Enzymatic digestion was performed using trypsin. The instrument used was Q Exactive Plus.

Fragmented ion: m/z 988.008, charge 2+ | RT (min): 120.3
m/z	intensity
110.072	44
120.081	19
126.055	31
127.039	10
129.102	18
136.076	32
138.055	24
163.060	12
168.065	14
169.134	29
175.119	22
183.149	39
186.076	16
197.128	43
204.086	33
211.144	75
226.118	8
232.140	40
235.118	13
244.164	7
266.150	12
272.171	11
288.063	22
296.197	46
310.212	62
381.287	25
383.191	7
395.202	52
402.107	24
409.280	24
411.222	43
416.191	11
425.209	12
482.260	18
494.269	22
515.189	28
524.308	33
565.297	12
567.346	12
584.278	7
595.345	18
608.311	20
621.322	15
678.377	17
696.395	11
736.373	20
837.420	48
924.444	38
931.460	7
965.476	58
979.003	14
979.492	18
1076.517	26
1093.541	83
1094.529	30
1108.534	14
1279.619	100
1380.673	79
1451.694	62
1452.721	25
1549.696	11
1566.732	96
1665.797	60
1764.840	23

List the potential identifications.
LPVVDATWQQTQNVYGR - 99%

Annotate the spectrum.
imm Y 136.076
int. PV-CO 169.134
y1 175.119
a2 183.149
int. PV 197.128
b2 211.144
y2 232.140
int. PVV 296.197
b3 310.212
a4 381.287
y3 395.202
b4 409.280
int. PVVD 411.222
int. TWQ 416.191
int. PVVDA 482.260
y4 494.269
b5 524.308
a6 567.346
b6 595.345
y5 608.311
b7-H2O 678.377
b7 696.395
y6 736.373
y7 837.420
y16(2+) 931.460
y8 965.476
prec-H2O(2+) 979.003
prec-NH3(2+) 979.492
y9-NH3 1076.517
y9 1093.541
y10 1279.619
y11 1380.673
y12 1451.694
y13-NH3 1549.696
y13 1566.732
y14 1665.797
y15 1764.840